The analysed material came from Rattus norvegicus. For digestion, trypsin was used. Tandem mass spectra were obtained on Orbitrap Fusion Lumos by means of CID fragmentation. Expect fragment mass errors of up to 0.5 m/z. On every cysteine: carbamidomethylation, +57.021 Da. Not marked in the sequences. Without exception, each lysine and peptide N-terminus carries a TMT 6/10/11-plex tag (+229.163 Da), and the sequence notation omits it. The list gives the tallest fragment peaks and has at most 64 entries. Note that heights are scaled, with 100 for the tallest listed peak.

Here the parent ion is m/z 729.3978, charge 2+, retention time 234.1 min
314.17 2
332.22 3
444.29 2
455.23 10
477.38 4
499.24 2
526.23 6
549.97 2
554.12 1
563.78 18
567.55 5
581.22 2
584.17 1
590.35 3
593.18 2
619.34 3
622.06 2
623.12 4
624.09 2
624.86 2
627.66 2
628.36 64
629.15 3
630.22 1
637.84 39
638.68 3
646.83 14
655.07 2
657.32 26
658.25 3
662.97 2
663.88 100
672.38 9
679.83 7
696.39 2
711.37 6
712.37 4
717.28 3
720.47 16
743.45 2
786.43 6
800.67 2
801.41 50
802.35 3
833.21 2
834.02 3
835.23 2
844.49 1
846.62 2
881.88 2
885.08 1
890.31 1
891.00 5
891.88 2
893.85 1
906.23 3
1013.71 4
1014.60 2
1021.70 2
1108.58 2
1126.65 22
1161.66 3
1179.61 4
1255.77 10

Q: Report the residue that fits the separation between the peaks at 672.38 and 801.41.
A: For a gap of 129.03, the match is glutamate (E), with residue mass 129.04.

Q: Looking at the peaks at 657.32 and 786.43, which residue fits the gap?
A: The step is 129.11; glutamate (E) has residue mass 129.04 and matches it.

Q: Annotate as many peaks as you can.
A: 332.22 -> y3, 657.32 -> y6, 786.43 -> y7, 672.38 -> b4, 801.41 -> b5, 1013.71 -> b7, 1126.65 -> b8, 1255.77 -> b9, 314.17 -> y3-18, 720.47 -> prec-18^2+, 658.25 -> y6 isotope, 802.35 -> b5 isotope

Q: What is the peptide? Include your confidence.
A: TIDIEPDIEAL 99%

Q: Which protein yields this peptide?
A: Glutathione peroxidase 1 (Gpx1, P04041), residues 183 to 193.

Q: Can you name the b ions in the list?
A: b4, b5, b7, b8 and b9.

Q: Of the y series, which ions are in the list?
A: y3, y6 and y7.

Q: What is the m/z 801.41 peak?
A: m/z 801.41 is identified as b5, representing the first 5 residues (TIDIE), charge 1+.